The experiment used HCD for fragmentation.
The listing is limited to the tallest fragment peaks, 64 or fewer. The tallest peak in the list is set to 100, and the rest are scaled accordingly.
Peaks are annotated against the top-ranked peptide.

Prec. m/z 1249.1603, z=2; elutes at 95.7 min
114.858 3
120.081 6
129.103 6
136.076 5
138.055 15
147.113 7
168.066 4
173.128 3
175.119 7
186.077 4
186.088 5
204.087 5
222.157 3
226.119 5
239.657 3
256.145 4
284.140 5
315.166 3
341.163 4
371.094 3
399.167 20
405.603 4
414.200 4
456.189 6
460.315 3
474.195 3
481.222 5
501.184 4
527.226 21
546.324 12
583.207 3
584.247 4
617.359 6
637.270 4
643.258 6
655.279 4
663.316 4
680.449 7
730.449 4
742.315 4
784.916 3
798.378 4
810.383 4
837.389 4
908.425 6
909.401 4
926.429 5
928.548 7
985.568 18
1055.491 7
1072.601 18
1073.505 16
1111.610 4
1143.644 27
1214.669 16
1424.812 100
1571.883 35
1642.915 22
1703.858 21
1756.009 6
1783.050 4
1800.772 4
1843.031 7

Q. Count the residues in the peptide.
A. It has 25 residues.

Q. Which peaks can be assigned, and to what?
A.
y1 +K	147.113
y5	546.324
y6 +A	617.359
y7 +L	730.449
y9 +PT	928.548
y10 +G	985.568
y11 +S	1072.601
y12 +A	1143.644
y13 +A	1214.669
y15 +PL	1424.812
y16 +F	1571.883
y17 +A	1642.915
y18 +L	1756.009
y19 +S	1843.031
b3 +AGP	226.119
b5 +WD	527.226
b6 +Q	655.279
b7 +S	742.315
b9 +LA	926.429
b10 +F	1073.505
y1-H2O	129.103
b6-H2O	637.270
b8-H2O	837.389
b9-H2O	908.425
b9-NH3	909.401
b10-H2O	1055.491
int(GQ)	186.088
int(PW-CO)	256.145
int(PW)	284.140
int(GPW)	341.163
int(PWD)	399.167
int(GPWD)	456.189
F immonium	120.081

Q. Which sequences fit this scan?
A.
1. AGPWDQSLAFPLAASGPTLAGQTLK, 0.99

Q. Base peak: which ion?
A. m/z 1424.812 is labelled y15, which refers to the last 15 residues (PLAASGPTLAGQTLK), charge 1+.

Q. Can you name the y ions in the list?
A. y1, y5, y6, y7, y9, y10, y11, y12, y13, y15, y16, y17, y18 and y19.

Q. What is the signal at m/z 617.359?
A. m/z 617.359 represents y6, namely the last 6 residues (AGQTLK), charge 1+.

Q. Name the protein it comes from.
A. Protein mono-ADP-ribosyltransferase PARP10 (PARP10, Q53GL7), residues 790 to 814.